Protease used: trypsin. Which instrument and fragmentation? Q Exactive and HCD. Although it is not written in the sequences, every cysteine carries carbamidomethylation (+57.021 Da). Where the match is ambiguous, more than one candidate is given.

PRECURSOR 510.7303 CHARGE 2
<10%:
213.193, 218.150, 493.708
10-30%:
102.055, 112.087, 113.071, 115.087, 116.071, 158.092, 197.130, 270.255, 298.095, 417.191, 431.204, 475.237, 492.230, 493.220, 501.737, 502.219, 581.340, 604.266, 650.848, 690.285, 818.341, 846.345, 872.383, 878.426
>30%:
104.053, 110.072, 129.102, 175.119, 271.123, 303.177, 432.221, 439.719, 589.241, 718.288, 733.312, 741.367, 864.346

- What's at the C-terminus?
  Arginine [R].

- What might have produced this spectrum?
  1) MREGDEQR (0.99)

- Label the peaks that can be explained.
  - 175.119: y1
- 303.177: y2
- 432.221: y3
- 604.266: y5
- 733.312: y6
- 417.191: b3
- 589.241: b5
- 718.288: b6
- 846.345: b7
- 158.092: y1-17
- 872.383: y7-17
- 271.123: b2-17
- 690.285: a6
- 502.219: prec-17^2
- 102.055: immonium E
- 104.053: immonium M
- 112.087: immonium R-17

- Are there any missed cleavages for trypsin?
  Number missed: 1, directly after R2.

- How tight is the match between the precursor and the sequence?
  The m/z calculates to 510.7300, so the error is +0.6 ppm.

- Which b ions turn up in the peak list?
  b3, b5, b6 and b7.